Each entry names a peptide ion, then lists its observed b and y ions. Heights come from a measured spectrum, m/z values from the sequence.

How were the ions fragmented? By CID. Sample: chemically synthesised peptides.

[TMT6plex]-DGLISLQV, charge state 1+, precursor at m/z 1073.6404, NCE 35
- 345.197/6.00 <b1>
- 402.219/7.00 <b2>
- 515.303/30.00 <b3>
- 628.387/41.99 <b4>
- 715.419/46.00 <b5>
- 729.451/1.00 <y7>
- 828.503/45.00 <b6>
- 956.561/100.00 <b7>

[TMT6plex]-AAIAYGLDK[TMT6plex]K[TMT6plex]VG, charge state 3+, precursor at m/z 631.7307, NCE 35
- 301.207/12.86 <b1>
- 372.244/17.14 <b2>
- 485.328/22.86 <b3>
- 532.366/8.57 <y3>
- 556.366/21.43 <b4>
- 559.371/8.57 <y6++>
- 587.882/22.86 <y7++>
- 669.413/18.57 <y8++>
- 681.413/8.57 <b9++>
- 704.932/39.99 <y9++>
- 719.429/12.86 <b5>
- 761.474/37.13 <y10++>
- 776.450/10.00 <b6>
- 796.992/29.99 <y11++>
- 860.042/48.57 <b10++>
- 889.534/12.86 <b7>
- 909.576/100.00 <b11++>
- 1004.561/47.14 <b8>
- 1174.756/4.28 <y7>
- 1337.819/2.86 <y8>

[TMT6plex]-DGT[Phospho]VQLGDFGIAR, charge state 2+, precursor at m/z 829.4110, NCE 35
- 345.197/4.00 <b1>
- 402.219/1.00 <b2>
- 416.262/2.00 <y4>
- 563.330/24.00 <y5>
- 583.233/2.00 <b3>
- 628.805/1.00 <y11++>
- 657.316/3.00 <y12++>
- 678.357/3.00 <y6>
- 682.301/6.00 <b4>
- 735.378/100.00 <y7>
- 810.360/4.00 <b5>
- 848.462/4.00 <y8>
- 923.444/3.00 <b6>
- 976.521/5.00 <y9>
- 980.465/2.00 <b7>
- 1075.589/16.00 <y10>
- 1095.492/10.00 <b8>
- 1242.561/1.00 <b9>
- 1299.582/1.00 <b10>
- 1313.625/2.00 <y12>
- 1483.703/1.00 <b12>

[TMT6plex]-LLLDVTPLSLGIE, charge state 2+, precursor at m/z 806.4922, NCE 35
- 318.166/11.76 <y3>
- 343.254/41.17 <b1>
- 431.250/11.76 <y4>
- 456.338/47.06 <b2>
- 518.282/17.64 <y5>
- 569.422/17.64 <b3>
- 631.366/5.88 <y6>
- 684.449/5.88 <b4>
- 728.419/64.68 <y7>
- 783.518/52.94 <b5>
- 829.467/17.64 <y8>
- 884.565/100.00 <b6>
- 1094.702/41.17 <b8>
- 1181.734/23.53 <b9>
- 1294.818/41.17 <b10>
- 1351.840/41.17 <b11>

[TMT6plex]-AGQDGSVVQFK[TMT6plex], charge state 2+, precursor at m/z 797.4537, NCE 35
- 301.207/3.00 <b1>
- 358.229/4.00 <b2>
- 376.276/22.00 <y1>
- 468.789/1.00 <y6++>
- 486.287/7.00 <b3>
- 523.344/17.00 <y2>
- 554.814/2.00 <y8++>
- 601.314/100.00 <b4>
- 618.843/2.00 <y9++>
- 651.403/18.99 <y3>
- 658.336/3.00 <b5>
- 745.368/9.00 <b6>
- 750.471/15.00 <y4>
- 844.436/12.00 <b7>
- 849.540/4.00 <y5>
- 936.572/4.00 <y6>
- 943.505/18.01 <b8>
- 993.593/89.01 <y7>
- 1071.563/9.00 <b9>
- 1108.620/9.00 <y8>
- 1218.632/9.00 <b10>
- 1236.679/7.00 <y9>
- 1293.700/7.00 <y10>

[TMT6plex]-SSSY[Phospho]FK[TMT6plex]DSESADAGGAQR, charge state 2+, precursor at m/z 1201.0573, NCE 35
- 431.236/2.00 <y4>
- 488.258/7.00 <y5>
- 491.266/1.00 <b3>
- 524.736/2.00 <y11++>
- 559.295/100.00 <y6>
- 582.250/1.00 <y12++>
- 674.322/6.00 <y7>
- 734.296/1.00 <b4>
- 745.359/5.00 <y8>
- 828.882/7.00 <b10++>
- 832.391/25.00 <y9>
- 834.413/3.00 <y14++>
- 864.400/2.00 <b11++>
- 881.364/3.00 <b5>
- 921.914/4.00 <b12++>
- 955.928/4.00 <y15++>
- 957.432/3.00 <b13++>
- 961.433/5.00 <y10>
- 985.943/2.00 <b14++>
- 999.444/5.00 <y16++>
- 1014.454/2.00 <b15++>
- 1042.960/2.00 <y17++>
- 1048.465/100.00 <y11>
- 1049.972/64.99 <b16++>
- 1114.001/9.00 <b17++>
- 1163.492/13.00 <y12>
- 1238.622/8.00 <b6>
- 1353.649/64.01 <b7>
- 1440.681/1.00 <b8>
- 1520.750/5.00 <y13>
- 1569.724/8.00 <b9>
- 1656.756/2.00 <b10>
- 1667.819/4.00 <y14>
- 1727.793/4.00 <b11>
- 1842.820/50.00 <b12>
- 1910.848/1.00 <y15>
- 1913.857/3.00 <b13>
- 1970.879/1.00 <b14>

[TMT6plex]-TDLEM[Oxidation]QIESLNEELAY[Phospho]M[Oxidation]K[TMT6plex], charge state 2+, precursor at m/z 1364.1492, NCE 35
- 446.245/25.00 <b2>
- 523.311/4.00 <y2>
- 559.329/6.00 <b3>
- 688.371/25.00 <b4>
- 718.341/2.00 <y9++>
- 766.341/10.00 <y3>
- 826.378/2.00 <y11++>
- 835.407/7.00 <b5>
- 837.378/14.00 <y4>
- 946.949/5.00 <y13++>
- 950.462/14.00 <y5>
- 963.465/16.00 <b6>
- 1020.467/3.00 <y14++>
- 1076.550/40.99 <b7>
- 1079.505/6.00 <y6>
- 1084.988/6.00 <y15++>
- 1141.530/18.01 <y16++>
- 1199.044/12.00 <y17++>
- 1205.592/47.00 <b8>
- 1208.547/15.00 <y7>
- 1292.624/35.01 <b9>
- 1322.590/100.00 <y8>
- 1405.708/13.00 <b10>
- 1435.674/9.00 <y9>
- 1519.751/11.00 <b11>
- 1522.706/36.01 <y10>
- 1648.794/10.00 <b12>
- 1651.749/10.00 <y11>
- 1764.833/9.00 <y12>
- 1777.836/15.00 <b13>
- 1890.920/9.00 <b14>
- 1892.891/1.00 <y13>
- 1961.958/8.00 <b15>